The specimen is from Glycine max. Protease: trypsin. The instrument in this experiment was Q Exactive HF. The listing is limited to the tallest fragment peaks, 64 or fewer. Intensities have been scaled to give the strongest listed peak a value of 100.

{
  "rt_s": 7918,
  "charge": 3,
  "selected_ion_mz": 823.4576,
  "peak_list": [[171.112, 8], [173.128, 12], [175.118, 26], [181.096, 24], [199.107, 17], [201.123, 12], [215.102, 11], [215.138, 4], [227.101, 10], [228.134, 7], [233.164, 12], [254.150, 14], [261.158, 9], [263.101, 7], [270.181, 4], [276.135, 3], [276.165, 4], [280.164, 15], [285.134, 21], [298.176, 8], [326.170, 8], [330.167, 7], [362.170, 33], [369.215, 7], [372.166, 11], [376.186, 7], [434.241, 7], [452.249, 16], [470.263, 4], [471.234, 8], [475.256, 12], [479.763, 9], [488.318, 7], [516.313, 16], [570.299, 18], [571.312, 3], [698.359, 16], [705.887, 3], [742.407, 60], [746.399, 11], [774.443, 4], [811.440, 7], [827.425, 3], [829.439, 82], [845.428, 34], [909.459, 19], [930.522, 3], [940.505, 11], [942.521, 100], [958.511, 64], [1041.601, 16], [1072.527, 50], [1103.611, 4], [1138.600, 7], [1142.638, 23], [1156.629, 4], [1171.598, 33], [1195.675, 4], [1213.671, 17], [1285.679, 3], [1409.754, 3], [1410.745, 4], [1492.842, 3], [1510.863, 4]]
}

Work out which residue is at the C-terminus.
R, arginine.

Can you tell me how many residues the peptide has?
Number of residues: 22.

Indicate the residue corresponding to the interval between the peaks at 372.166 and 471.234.
The spacing of 99.068 matches valine (V), whose residue mass is 99.068.

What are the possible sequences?
FHSVVQFLPTVATVLSPEVIER
Certainty: 99%
Lower-ranked matches: none in contention

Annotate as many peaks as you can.
171.112 int(VA); 173.128 int(TV-CO); 175.118 y1; 181.096 int(PT-H2O); 199.107 int(PT); 201.123 int(TV); 227.101 int(PE); 228.134 int(VQ); 233.164 int(FL-CO); 261.158 int(FL); 276.135 int(QF); 280.164 int(PTV-H2O); 285.134 b2; 298.176 int(PTV); 326.170 int(PEV); 369.215 int(PTVA); 372.166 b3; 470.263 int(PTVAT); 471.234 b4; 479.763 b8^2; 516.313 y4; 570.299 b5; 698.359 b6; 742.407 y6; 827.425 b7-H2O; 829.439 y7; 845.428 b7; 930.522 a8; 940.505 b8-H2O; 942.521 y8; 958.511 b8; 1138.600 b10-H2O; 1142.638 y10; 1195.675 y11-H2O; 1213.671 y11; 1409.754 b13-H2O; 1410.745 b13-NH3; 1492.842 y14-H2O